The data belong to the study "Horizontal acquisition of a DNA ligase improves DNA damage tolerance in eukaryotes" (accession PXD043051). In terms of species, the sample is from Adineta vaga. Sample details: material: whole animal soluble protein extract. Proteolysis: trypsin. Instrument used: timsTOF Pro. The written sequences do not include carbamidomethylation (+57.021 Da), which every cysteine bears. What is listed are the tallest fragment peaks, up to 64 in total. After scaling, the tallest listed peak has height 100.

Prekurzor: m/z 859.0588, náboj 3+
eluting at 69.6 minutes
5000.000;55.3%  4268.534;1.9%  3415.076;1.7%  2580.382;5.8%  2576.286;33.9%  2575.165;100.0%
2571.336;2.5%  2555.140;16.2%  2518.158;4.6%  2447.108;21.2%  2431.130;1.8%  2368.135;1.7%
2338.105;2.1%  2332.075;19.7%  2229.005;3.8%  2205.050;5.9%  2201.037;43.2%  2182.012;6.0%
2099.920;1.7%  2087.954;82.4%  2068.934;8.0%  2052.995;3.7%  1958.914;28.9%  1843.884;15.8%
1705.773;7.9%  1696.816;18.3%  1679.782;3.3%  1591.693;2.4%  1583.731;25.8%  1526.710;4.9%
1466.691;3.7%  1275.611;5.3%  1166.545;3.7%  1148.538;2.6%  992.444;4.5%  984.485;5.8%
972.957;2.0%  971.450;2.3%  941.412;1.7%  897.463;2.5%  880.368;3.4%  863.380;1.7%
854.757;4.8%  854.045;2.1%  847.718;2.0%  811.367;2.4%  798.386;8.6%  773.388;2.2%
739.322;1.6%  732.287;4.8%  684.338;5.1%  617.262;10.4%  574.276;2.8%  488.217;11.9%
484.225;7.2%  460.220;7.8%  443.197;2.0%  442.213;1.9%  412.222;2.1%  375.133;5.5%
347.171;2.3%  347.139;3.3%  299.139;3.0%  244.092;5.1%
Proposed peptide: GADMLEDFLGNHQYSVNSIHGDR (confidence 99%)
PTMs: none; Elemental formula: C109H163N33O38S; Intensity explained: 71%; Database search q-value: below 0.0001; Measured neutral mass: 2574.155 Da; Residues the ladder does not order: N11-H12, S18-I19, G21-R23
Marked peaks:
y3	347.171
y4	484.225
y6	684.338
y7	798.386
y8	897.463
y9	984.485
y10^2	574.276
y11	1275.611
y13	1526.710
y14	1583.731
y15	1696.816
y16	1843.884
y17	1958.914
y18	2087.954
y19	2201.037
y20	2332.075
y20^2	1166.545
y21	2447.108
y22	2518.158
b3	244.092
b4	375.133
b5	488.217
b6	617.262
b7	732.287
b9	992.444
b14	1591.693
b20	2229.005
y15-17	1679.782
y17-17^2	971.450
a4	347.139
a5	460.220
parent	2575.165